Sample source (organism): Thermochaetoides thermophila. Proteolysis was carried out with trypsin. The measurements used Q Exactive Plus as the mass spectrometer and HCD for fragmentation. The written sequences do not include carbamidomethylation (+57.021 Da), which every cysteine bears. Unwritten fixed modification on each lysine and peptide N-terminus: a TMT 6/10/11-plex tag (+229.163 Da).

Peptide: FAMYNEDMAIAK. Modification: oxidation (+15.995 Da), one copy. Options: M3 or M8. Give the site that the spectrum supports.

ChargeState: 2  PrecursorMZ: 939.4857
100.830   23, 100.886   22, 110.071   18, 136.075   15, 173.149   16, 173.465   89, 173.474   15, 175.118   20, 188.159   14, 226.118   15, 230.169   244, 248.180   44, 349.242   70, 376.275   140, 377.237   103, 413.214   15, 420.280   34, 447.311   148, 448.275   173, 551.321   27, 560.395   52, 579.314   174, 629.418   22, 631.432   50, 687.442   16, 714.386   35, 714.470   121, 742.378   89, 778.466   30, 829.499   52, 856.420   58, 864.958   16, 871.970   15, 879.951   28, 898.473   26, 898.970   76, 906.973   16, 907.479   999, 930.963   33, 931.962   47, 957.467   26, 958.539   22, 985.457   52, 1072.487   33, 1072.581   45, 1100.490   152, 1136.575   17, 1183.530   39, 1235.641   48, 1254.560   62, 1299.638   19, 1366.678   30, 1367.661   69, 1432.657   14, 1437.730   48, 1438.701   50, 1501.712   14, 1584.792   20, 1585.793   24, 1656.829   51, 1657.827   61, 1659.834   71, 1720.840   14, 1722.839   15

The answer is M8, corresponding to FAMYNEDM[+15.9949]AIAK. The evidence from b3 at 579.314, b4 at 742.378 and b7 at 1100.490 fits M8 and not M3.

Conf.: probable, 90%
Ions assigned: 136.075 -> imm. Y, 230.169 -> cleaved tag, 349.242 -> a1, 376.275 -> y1, 377.237 -> b1, 420.280 -> a2, 447.311 -> y2, 448.275 -> b2, 551.321 -> a3, 560.395 -> y3, 579.314 -> b3, 631.432 -> y4, 714.386 -> a4, 714.470 -> y5-CH4SO, 742.378 -> b4, 778.466 -> y5, 829.499 -> y6-CH4SO, 856.420 -> b5, 907.479 -> prec-CH4SO++, 930.963 -> prec-NH3++, 957.467 -> a6, 958.539 -> y7-CH4SO, 985.457 -> b6, 1072.487 -> a7, 1072.581 -> y8-CH4SO, 1100.490 -> b7, 1136.575 -> y8, 1183.530 -> b8-CH4SO, 1235.641 -> y9-CH4SO, 1254.560 -> b9-CH4SO, 1299.638 -> y9, 1366.678 -> y10-CH4SO, 1501.712 -> y11